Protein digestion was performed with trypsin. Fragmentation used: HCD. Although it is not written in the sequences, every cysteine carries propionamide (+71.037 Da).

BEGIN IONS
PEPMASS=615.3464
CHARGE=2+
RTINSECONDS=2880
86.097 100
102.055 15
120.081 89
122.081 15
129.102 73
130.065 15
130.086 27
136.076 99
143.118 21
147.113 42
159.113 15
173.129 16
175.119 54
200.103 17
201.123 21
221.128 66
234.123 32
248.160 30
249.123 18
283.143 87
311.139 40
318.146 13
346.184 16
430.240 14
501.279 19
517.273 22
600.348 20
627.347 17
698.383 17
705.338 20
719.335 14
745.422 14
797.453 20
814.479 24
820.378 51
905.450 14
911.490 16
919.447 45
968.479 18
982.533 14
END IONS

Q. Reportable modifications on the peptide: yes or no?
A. No modifications to list.

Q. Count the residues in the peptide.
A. Its length is 11 residues.

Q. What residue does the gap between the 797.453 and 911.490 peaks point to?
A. gap=114.037; residue=asparagine (N); residue mass=114.043

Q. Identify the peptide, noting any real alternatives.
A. LRLEDAVNATK (99%)

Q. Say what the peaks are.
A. imm(L/I) at 86.097, y1-H2O at 129.102, y1 at 147.113, y2 at 248.160, y1-NH3 at 130.086, b7 at 797.453, b6 at 698.383, b5 at 627.347, b8 at 911.490, imm(E) at 102.055, b9 at 982.533

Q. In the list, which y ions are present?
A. y1 and y2.

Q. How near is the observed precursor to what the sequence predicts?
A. We calculate m/z 615.3461, so the error is +0.6 ppm.